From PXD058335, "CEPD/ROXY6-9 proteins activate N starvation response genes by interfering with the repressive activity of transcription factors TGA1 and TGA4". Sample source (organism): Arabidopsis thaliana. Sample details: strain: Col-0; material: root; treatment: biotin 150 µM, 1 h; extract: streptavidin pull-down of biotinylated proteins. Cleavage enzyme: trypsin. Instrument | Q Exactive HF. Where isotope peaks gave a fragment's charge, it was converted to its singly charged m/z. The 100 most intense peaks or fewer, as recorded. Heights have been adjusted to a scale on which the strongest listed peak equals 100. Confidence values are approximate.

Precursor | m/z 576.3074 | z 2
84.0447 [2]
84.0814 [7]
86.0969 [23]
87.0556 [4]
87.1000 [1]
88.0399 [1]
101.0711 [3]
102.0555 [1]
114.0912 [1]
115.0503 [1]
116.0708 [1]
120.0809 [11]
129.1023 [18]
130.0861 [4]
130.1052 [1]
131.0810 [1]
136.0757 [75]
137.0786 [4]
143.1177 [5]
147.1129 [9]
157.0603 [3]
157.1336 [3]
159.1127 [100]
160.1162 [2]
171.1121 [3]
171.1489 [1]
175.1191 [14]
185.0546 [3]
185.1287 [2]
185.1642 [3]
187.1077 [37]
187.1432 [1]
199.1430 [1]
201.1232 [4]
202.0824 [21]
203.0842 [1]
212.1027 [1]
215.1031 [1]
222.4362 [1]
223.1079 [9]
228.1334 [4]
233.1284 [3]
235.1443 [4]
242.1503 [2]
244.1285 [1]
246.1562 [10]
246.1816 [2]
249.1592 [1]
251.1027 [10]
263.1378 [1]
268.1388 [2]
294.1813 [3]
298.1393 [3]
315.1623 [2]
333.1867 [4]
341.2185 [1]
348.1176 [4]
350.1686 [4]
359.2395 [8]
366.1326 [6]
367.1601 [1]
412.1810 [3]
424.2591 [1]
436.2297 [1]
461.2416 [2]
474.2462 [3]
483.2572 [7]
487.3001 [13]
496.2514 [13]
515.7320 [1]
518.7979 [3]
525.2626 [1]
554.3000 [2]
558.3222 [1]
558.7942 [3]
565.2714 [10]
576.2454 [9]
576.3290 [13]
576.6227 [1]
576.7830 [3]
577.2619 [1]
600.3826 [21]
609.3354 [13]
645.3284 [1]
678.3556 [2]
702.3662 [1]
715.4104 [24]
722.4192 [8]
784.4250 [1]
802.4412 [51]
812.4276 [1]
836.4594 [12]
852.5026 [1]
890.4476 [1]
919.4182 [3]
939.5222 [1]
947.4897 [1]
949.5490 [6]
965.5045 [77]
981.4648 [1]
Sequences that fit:
  SVYSDLQLAR	99%
Formula: C50H82N14O17
Calculated mass: 1150.5982 Da
Mass error: +1.7 ppm
Order taken from the database: S1-V2
Assigned peaks: 84.0447: immonium Q-NH3, 86.0969: immonium L/I, 87.1000: immonium L/I M+1, 88.0399: immonium D, 101.0711: immonium Q, 136.0757: immonium Y, 137.0786: immonium Y M+1, 157.1336: internal LA-CO, 159.1127: a2, 160.1162: a2 M+1, 175.1191: y1, 185.1287: internal LA, 187.1077: b2, 223.1079: internal YS-CO, 235.1443: internal VY-CO, 242.1503: internal LQ, 246.1562: y2, 251.1027: internal YS, 263.1378: internal VY, 348.1176: internal YSD-H2O, 350.1686: b3, 359.2395: y3, 366.1326: internal YSD, 474.2462: y8-H2O^2, 483.2572: y8^2, 487.3001: y4, 600.3826: y5, 715.4104: y6, 784.4250: y7-H2O, 802.4412: y7, 947.4897: y8-H2O, 965.5045: y8